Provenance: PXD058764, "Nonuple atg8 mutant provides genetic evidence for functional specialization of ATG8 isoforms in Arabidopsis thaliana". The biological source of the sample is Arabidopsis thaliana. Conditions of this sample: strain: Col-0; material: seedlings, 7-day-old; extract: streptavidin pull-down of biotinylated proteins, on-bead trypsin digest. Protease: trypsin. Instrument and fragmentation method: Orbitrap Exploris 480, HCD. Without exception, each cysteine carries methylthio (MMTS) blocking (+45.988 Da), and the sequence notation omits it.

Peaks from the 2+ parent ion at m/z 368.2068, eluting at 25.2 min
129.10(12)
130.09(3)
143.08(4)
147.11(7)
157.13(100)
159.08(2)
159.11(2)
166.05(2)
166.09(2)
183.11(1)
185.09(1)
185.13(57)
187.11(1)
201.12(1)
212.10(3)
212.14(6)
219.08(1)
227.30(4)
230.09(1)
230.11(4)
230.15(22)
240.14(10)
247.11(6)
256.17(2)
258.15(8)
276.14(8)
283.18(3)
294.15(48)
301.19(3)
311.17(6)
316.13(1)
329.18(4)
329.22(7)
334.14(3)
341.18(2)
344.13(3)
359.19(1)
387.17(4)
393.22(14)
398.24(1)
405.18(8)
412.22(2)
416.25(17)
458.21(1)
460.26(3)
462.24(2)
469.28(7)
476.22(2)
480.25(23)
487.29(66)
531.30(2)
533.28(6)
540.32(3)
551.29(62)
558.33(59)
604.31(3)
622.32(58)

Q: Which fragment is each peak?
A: y(1)-H2O = 129.10, y(1)-NH3 = 130.09, int AA = 143.08, y(1) = 147.11, a(2) = 157.13, int AS = 159.08, int SV-CO = 159.11, b(2) = 185.13, int SV = 187.11, int AAS-H2O = 212.10, int AAS = 230.11, y(2)-CH4SO = 230.15, int ASV-H2O = 240.14, int VM[+15.9949] = 247.11, b(3) = 256.17, int ASV = 258.15, y(2)-H2O = 276.14, y(2) = 294.15, int SVM[+15.9949]-H2O = 316.13, int AASV = 329.18, y(3)-CH4SO = 329.22, int SVM[+15.9949] = 334.14, y(3) = 393.22, int ASVM[+15.9949] = 405.18, y(4)-CH4SO = 416.25, y(4)-H2O = 462.24, y(4) = 480.25, y(5)-CH4SO = 487.29, y(5)-H2O = 533.28, y(5) = 551.29, y(6)-CH4SO = 558.33, y(6)-H2O = 604.31, y(6) = 622.32

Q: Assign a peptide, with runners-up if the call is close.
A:
1. LAASVM[+15.9949]K (prob. 99%)

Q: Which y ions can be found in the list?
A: y1, y2, y3, y4, y5 and y6.

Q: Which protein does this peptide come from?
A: Large ribosomal subunit protein eL19x (RPL19A, Q9SRX2), residues 10 to 16 (other genes whose proteins hold it: 4).

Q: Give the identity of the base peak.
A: The ion at m/z 157.13 is a(2), corresponding to the first 2 residues (LA), charge 1+, minus CO.